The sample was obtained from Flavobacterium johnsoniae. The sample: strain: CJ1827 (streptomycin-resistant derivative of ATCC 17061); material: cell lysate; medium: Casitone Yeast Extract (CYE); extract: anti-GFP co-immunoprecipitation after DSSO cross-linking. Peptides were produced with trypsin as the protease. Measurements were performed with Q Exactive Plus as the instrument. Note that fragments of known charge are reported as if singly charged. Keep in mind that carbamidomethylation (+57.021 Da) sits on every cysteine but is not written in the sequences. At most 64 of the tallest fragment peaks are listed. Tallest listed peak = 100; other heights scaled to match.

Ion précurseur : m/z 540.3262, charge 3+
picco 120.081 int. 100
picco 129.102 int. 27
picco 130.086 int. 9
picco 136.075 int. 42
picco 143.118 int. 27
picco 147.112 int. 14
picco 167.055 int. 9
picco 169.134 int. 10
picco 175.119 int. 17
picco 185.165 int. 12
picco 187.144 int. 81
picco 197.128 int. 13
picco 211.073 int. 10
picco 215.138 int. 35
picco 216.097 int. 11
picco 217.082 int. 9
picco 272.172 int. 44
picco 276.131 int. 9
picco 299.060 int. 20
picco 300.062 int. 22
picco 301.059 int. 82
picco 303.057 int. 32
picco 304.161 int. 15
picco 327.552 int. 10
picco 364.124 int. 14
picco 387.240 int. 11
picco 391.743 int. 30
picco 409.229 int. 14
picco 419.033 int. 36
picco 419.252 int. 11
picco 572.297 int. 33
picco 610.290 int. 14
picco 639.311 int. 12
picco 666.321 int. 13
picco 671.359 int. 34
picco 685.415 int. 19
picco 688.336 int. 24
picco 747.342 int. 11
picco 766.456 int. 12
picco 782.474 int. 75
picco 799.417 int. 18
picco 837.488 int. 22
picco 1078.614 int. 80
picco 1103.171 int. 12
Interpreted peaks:
- 147.11: y1
- 685.42: y6
- 782.47: y7
- 391.74: y7(2+)
- 766.46: b7
- 837.49: b8
- 419.25: b8(2+)
- 129.10: y1-18
- 130.09: y1-17
- 143.12: a2
Call: GILRPQTAPPVTIQK
Assignment confidence: good, 90%
Mass error: +0.1 ppm
Backbone bonds with an ion: 4 of 14
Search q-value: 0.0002
Neutral mass: 1617.957 Da
Residues whose order the peaks leave open: G1-T7, P10-Q14